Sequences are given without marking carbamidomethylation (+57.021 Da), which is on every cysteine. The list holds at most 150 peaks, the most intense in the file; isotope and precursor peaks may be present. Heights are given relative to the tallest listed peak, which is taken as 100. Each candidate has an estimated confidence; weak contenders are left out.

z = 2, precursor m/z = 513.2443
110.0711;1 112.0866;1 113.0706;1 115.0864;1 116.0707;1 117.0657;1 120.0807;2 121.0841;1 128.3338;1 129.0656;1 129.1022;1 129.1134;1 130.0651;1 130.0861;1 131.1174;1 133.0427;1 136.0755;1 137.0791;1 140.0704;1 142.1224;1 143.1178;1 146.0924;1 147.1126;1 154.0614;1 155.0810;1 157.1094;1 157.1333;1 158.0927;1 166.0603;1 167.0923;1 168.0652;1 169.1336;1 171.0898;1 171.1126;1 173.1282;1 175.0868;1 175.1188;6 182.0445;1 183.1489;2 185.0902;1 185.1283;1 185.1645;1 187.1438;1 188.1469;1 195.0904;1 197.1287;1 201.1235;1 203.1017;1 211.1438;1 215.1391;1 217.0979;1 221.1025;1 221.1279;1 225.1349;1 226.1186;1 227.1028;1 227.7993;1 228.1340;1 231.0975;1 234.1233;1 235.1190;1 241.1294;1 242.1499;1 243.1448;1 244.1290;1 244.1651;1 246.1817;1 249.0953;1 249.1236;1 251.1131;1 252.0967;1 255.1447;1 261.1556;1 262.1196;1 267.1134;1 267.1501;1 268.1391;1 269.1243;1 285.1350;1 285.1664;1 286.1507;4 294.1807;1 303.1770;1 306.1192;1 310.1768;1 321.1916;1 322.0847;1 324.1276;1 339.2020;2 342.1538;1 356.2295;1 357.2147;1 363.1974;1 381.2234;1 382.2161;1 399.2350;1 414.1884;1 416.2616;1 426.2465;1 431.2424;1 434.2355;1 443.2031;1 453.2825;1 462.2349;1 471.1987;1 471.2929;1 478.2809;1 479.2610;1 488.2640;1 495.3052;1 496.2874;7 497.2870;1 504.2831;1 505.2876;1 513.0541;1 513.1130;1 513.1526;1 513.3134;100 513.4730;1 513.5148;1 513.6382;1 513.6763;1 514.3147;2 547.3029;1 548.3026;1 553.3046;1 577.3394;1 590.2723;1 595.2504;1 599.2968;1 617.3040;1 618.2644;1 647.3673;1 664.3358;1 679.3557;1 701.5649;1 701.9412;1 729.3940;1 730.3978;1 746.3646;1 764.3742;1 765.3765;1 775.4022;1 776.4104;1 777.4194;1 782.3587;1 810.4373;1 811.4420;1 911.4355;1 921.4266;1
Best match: NFFEGHFK - probable
Chemical formula: C50H64N12O12 | Intensity explained: 6% | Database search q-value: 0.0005 | Organism: Mus musculus | Observed mass: 1024.474 Da
Labelled peaks: Imm-F = 120.0807 | Imm-H = 110.0711 | a2 = 234.1233 | y6 = 764.3742 | y1-H2O = 129.1022 | y1 = 147.1126 | y1-NH3 = 130.0861 | y5 = 617.3040 | y4 = 488.2640 | y6 13C = 765.3765 | y2 = 294.1807 | y5-H2O = 599.2968 | y3 = 431.2424 | Imm-F 13C = 121.0841 | b2 = 262.1196 | y7 = 911.4355 | b5 = 595.2504 | y6-H2O = 746.3646

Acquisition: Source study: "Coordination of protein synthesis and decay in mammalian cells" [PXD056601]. The biological material was derived from Mus musculus. enzyme=trypsin. Mass spectrometer Orbitrap Exploris 480, fragmentation HCD.